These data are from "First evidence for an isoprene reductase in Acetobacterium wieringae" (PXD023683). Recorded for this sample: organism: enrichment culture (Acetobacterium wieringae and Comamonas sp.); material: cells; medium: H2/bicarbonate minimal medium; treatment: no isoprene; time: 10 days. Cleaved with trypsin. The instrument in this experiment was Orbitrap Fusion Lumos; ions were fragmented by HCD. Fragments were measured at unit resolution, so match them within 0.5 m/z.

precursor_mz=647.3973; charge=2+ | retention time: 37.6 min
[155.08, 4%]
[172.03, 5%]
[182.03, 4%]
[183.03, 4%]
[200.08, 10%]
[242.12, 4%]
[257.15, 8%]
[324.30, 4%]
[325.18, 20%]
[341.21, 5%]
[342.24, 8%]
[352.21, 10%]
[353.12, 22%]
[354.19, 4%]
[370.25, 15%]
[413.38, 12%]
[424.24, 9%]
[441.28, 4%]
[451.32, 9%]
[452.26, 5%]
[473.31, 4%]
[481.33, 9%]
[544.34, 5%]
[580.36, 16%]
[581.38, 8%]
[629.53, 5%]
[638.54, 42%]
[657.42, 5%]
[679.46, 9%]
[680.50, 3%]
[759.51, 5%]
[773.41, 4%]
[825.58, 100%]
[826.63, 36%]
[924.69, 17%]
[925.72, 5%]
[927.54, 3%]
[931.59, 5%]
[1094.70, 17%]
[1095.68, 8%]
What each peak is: 172.03 is a2; 182.03 is b2-H2O; 200.08 is b2; 257.15 is b3; 342.24 is a4; 352.21 is b4-H2O; 353.12 is b4-NH3; 354.19 is b4-NH3 isotope; 370.25 is b4; 413.38 is y8++; 441.28 is a5; 451.32 is b5-H2O; 473.31 is y4; 544.34 is y5; 638.54 is p-H2O++; 657.42 is y6; 825.58 is y8; 826.63 is y8 isotope; 924.69 is y9; 925.72 is y9 isotope; 931.59 is b10-H2O; 1094.70 is y11; 1095.68 is y11 isotope
Hits:
1. QAGLVPALAQVVK [0.99]
Modified residues: none
Calculated monoisotopic mass: 1292.7816 Da
Mass error: -1.2 ppm
Intensity explained: 75%
Bonds covered: 7 of 12
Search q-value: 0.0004